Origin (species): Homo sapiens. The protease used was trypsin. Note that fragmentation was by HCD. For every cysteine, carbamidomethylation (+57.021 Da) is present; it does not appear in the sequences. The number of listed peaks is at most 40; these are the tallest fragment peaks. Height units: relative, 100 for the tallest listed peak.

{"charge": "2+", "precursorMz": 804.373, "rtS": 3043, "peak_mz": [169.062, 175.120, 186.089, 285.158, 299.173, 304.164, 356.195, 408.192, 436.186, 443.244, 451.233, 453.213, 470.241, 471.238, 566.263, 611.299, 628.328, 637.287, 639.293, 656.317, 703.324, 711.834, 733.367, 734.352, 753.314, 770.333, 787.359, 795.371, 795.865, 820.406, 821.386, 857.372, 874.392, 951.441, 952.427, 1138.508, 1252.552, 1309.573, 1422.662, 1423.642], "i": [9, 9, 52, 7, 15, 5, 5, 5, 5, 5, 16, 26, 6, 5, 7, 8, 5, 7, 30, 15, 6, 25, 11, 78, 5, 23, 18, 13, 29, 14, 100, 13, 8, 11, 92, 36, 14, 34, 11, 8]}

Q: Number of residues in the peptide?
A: Length: 14 residues.

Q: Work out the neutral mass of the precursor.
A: 1606.731 Da, obtained as 2 × (m/z − 1.00728).

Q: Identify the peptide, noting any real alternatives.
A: {"GQLGNWMSPADFQ[+0.9840]R": "99%"}

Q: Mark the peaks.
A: b2-NH3 = 169.062, y1 = 175.120, b2 = 186.089, internal-LGN = 285.158, b3 = 299.173, y2 = 304.164, b4 = 356.195, y3 = 451.233, b5-NH3 = 453.213, b5 = 470.241, internal-LGNW = 471.238, y4 = 566.263, a6 = 628.328, b6-NH3 = 639.293, b6 = 656.317, y12-NH3++ = 703.324, y12++ = 711.834, y6 = 734.352, b7-NH3 = 770.333, b7 = 787.359, parent-H2O++ = 795.371, parent-NH3++ = 795.865, y7 = 821.386, b8-NH3 = 857.372, b8 = 874.392, y8 = 952.427, y9 = 1138.508, y10 = 1252.552, y11 = 1309.573, y12 = 1422.662

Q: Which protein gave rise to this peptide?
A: Phosphoenolpyruvate carboxykinase [GTP], mitochondrial (PCK2, Q16822), residues 129 to 142.

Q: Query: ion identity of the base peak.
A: m/z 821.386 is due to y7, that is, the last 7 residues (SPADFQR), charge 1+.